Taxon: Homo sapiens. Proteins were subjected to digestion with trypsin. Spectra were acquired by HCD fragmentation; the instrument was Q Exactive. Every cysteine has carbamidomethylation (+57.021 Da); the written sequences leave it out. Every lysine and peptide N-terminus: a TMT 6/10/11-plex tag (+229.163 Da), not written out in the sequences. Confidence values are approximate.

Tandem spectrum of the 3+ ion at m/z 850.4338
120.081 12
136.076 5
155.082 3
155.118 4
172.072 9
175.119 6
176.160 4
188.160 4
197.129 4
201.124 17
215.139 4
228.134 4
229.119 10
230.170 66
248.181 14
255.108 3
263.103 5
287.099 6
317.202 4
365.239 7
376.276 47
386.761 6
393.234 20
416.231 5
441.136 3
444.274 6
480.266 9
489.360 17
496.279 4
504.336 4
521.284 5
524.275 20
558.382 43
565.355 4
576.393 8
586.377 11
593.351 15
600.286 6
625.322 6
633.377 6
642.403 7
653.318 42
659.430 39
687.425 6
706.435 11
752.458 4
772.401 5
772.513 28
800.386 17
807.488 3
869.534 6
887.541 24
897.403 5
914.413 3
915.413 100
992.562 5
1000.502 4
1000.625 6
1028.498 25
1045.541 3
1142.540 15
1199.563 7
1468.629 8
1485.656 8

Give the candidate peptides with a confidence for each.
YMEFDLNGNGDIDIM[Oxidation]SLK (confidence 90%)

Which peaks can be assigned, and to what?
376.276: y1 | 489.360: y2 | 576.393: y3 | 393.234: b1 | 524.275: b2 | 653.318: b3 | 800.386: b4 | 915.413: b5 | 1028.498: b6 | 1142.540: b7 | 1199.563: b8 | 1485.656: b11 | 558.382: y3-H2O | 659.430: y4-CH4SO | 772.513: y5-CH4SO | 887.541: y6-CH4SO | 1000.625: y7-CH4SO | 897.403: b5-H2O | 1468.629: b11-NH3 | 365.239: a1 | 496.279: a2 | 625.322: a3 | 1000.502: a6 | 172.072: internal NG | 201.124: internal SL | 228.134: internal LN | 229.119: internal DL | 263.103: internal FD | 287.099: internal NGD | 120.081: imm(F) | 136.076: imm(Y) | 230.170: tag ion

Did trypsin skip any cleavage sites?
No missed cleavages.

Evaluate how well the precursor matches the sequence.
Error in ppm: +7.9 (calculated m/z 850.4271).

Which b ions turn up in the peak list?
b1, b2, b3, b4, b5, b6, b7, b8 and b11.